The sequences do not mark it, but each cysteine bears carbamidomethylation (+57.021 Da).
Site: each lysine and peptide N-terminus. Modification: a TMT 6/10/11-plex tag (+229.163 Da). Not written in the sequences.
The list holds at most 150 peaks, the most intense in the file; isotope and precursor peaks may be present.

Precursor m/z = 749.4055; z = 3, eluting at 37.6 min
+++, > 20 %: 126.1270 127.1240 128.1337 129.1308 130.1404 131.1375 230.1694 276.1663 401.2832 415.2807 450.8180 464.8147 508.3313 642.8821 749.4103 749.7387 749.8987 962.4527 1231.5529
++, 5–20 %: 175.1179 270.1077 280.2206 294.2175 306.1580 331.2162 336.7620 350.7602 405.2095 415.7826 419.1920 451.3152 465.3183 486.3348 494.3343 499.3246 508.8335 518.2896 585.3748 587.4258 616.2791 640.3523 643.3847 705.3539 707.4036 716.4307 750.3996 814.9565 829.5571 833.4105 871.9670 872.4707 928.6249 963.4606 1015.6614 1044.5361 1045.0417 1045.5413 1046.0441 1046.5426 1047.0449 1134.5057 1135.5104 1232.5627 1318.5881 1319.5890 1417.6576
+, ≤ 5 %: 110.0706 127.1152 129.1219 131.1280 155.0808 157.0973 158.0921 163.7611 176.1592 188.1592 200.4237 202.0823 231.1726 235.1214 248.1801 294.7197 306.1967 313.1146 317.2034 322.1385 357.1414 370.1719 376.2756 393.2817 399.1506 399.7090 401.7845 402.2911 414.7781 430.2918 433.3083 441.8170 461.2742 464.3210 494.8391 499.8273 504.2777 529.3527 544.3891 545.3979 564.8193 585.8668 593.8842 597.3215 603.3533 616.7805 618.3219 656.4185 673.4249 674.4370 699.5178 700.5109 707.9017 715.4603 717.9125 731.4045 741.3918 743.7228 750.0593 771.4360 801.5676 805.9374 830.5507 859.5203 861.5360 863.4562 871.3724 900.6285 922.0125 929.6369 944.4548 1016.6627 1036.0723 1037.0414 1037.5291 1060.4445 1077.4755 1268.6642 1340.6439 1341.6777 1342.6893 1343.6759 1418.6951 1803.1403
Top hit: KLEVSPGDEQSNVETR
Confidence: 99%
Elemental formula: C89[13C]8H162N24[15N]2O34 | Calculated mass: 2245.1956 Da | Precursor mass error: -0.4 ppm | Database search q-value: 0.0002 | Protein match: Guanine nucleotide-binding protein-like 3 (Gnl3, Q8CI11) | Protein positions: 91-106 | Organism: Mus musculus | Observed mass: 2245.195 Da | Order not fixed by the main ion series: none
Annotated peaks: y1 at 175.1179, y2 at 276.1663, y3 at 405.2095, y4 at 504.2777, y5 at 618.3219, y6 at 705.3539, y7 at 833.4105, y8 at 962.4527, y9 at 1077.4755, y10 at 1134.5057, y11 at 1231.5529, y11 2+ at 616.2791, y12 at 1318.5881, y13 at 1417.6576, b1 at 587.4258, b1 2+ at 294.2175, b2 at 700.5109, b2 2+ at 350.7602, b3 at 829.5571, b3 2+ at 415.2807, b4 at 928.6249, b4 2+ at 464.8147, b5 at 1015.6614, b5 2+ at 508.3313, b7 2+ at 585.3748, b8 2+ at 642.8821, b9 2+ at 707.4036, b10 2+ at 771.4360, b11 2+ at 814.9565, b12 2+ at 871.9670, y1-NH3 at 158.0921, y9-NH3 at 1060.4445, b5-H2O 2+ at 499.3246, b11-H2O 2+ at 805.9374, b12-NH3 2+ at 863.4562, a3 at 801.5676, a4 at 900.6285, parent-NH3 3+ at 743.7228, parent 3+ at 749.4103, internal-PG at 155.0808, internal-SN at 202.0823, internal-PGD at 270.1077, internal-SPGD at 357.1414, internal-PGDE at 399.1506, intact tag at 230.1694, tag reporter at 126.1270, tag reporter at 127.1240, tag reporter at 128.1337, tag reporter at 129.1308, tag reporter at 130.1404, tag reporter at 131.1375, intact tag isotope at 231.1726, b1 2+ isotope at 294.7197, b3 2+ isotope at 415.7826, b4 2+ isotope at 465.3183, b5-H2O 2+ isotope at 499.8273, b5 2+ isotope at 508.8335, y11 2+ isotope at 616.7805, b8 2+ isotope at 643.3847, b9 2+ isotope at 707.9017, parent 3+ isotope at 749.7387, b12 2+ isotope at 872.4707, y8 isotope at 963.4606, b5 isotope at 1016.6627, y10 isotope at 1135.5104, y11 isotope at 1232.5627, y12 isotope at 1319.5890

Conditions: The study's record names Homo sapiens and Mus musculus. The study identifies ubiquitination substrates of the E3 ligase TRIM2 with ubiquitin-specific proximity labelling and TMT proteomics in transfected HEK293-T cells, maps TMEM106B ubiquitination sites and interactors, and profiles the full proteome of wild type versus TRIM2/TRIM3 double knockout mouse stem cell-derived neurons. Experimental condition: method: TMT isobaric labelling, high pH reversed-phase fractionation, nanoLC-MS/MS DDA; fraction: fraction 10. Digest: trypsin. The data were collected using HCD fragmentation.